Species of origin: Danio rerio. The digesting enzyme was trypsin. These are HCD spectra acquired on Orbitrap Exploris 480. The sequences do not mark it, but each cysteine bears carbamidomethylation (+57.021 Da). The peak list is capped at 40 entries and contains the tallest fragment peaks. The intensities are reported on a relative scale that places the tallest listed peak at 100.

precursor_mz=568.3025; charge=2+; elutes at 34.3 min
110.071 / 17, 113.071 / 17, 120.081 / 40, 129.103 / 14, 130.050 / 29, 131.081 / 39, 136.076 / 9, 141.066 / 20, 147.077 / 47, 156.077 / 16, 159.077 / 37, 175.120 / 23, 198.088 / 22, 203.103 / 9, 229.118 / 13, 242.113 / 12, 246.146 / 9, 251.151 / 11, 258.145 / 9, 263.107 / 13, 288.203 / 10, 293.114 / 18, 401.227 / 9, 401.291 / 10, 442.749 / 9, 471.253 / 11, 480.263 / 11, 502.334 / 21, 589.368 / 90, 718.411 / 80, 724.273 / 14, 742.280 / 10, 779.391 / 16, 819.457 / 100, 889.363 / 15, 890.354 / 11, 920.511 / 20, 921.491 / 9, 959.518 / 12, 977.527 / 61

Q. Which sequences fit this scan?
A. GTGTTESTLIR
P(correct): 99%
Lower-ranked matches: n/a

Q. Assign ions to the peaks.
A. y1 at 175.120, y2 at 288.203, y3 at 401.291, y4 at 502.334, y5 at 589.368, y6 at 718.411, y7 at 819.457, y8 at 920.511, y9 at 977.527, b2 at 159.077, y7-H2O++ at 401.227, y9-H2O at 959.518, y9-H2O++ at 480.263, b2-H2O at 141.066, b3-H2O at 198.088, a2 at 131.081, int(TT) at 203.103

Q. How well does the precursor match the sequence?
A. Error in ppm: +2.1 (calculated m/z 568.3013).